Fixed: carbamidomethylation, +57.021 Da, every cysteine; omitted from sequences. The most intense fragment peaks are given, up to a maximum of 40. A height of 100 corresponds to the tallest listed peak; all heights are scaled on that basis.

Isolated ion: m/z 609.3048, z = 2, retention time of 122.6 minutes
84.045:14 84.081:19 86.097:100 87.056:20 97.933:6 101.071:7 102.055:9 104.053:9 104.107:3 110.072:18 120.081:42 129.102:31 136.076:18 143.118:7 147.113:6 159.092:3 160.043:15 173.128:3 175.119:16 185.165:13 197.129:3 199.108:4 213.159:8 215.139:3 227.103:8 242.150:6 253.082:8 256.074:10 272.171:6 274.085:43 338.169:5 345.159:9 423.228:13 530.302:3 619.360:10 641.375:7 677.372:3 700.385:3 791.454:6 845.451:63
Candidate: (fo)-MNVPESFLPR, 0.90
Formula: C54H84N14O16S
Monoisotopic mass: 1216.5910 Da
Share of listed intensity explained: 68%
Bonds covered: 6 of 9
From protein: Vitellogenin (NEMVEDRAFT_v1g205229, A7S177)
Neutral mass: 1216.595 Da
Fragment matches:
175.119,y(1) +R
272.171,y(2) +P
619.360,y(5) +SFL
845.451,y(7) +PE
423.228,y(7)(2+)
160.043,b(1) +(fo)-M
274.085,b(2) +N
256.074,b(2)-18
345.159,a(3)
197.129,internal-VP
199.108,internal-PE-28
227.103,internal-PE
84.045,Imm-E-18
86.097,Imm-L/I
87.056,Imm-N
102.055,Imm-E
104.053,Imm-M
120.081,Imm-F

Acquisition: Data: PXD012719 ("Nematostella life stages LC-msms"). Origin (species): Nematostella vectensis. Proteins were digested with trypsin. Fragmentation by HCD; spectra measured on Q Exactive.